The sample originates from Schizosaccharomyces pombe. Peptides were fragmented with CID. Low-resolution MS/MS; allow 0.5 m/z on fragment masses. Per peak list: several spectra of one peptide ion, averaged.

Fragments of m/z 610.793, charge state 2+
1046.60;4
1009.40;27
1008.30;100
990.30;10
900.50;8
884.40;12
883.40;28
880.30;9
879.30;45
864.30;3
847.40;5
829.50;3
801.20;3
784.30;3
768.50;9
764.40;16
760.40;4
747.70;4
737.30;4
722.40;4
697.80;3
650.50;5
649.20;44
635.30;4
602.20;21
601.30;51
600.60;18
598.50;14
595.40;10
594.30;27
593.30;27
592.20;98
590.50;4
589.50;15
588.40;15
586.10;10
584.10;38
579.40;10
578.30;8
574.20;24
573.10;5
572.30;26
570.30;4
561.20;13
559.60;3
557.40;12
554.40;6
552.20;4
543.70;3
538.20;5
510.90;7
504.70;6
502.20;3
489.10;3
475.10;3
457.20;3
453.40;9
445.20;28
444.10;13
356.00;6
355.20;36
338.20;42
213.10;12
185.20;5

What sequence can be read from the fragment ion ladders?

Precursor m/z 610.793, charge 2+, neutral mass 1219.571 Da.

The y series is read from the C-terminus and starts from water plus a proton (19.018):
y2 338.20: +319.18 = a gap consistent with R + Y
y3 453.40: +115.20 = D
y4 552.20: +98.80 = V
y5 649.20: +97.00 = P
y6 764.40: +115.20 = D
y7 879.30: +114.90 = D
y8 1008.30: +129.00 = E
The last y ion falls 212.28 short of MH+, which corresponds to a gap consistent with D + P, or L/I + V

The b ladder begins at 1.007 (a proton) and is read from the N-terminus:
b2 213.10: +212.09 = a gap consistent with D + P, or L/I + V
b4 457.20: +244.10 = a gap consistent with D + E, or F + P, or L/I + M, or M(+15.99) + P
b5 572.30: +115.10 = D
b7 768.50: +196.20 = a gap consistent with P + V
b8 883.40: +114.90 = D
b9 1046.60: +163.20 = Y
Taking water and the last b ion from MH+ leaves 155.97 = R

Putting the steps together: (212.09 Da)EDDPVDYR. This is not a full sequence.

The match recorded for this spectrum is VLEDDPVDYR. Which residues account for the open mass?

VL accounts for the 212.09 gap (calc. 212.152).
Calculated mass 1219.572 Da; observed 1219.571 Da.

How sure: very high
Fragment matches: [(338.20, "y(2)"), (453.40, "y(3)"), (552.20, "y(4)"), (649.20, "y(5)"), (764.40, "y(6)"), (879.30, "y(7)"), (1008.30, "y(8)"), (504.70, "y(8)++"), (561.20, "y(9)++"), (213.10, "b(2)"), (457.20, "b(4)"), (572.30, "b(5)"), (768.50, "b(7)"), (883.40, "b(8)"), (1046.60, "b(9)"), (990.30, "y(8)-H2O"), (554.40, "b(5)-H2O"), (185.20, "a(2)"), (601.30, "precursor-H2O++"), (880.30, "y(7) isotope"), (884.40, "b(8) isotope"), (1009.40, "y(8) isotope")]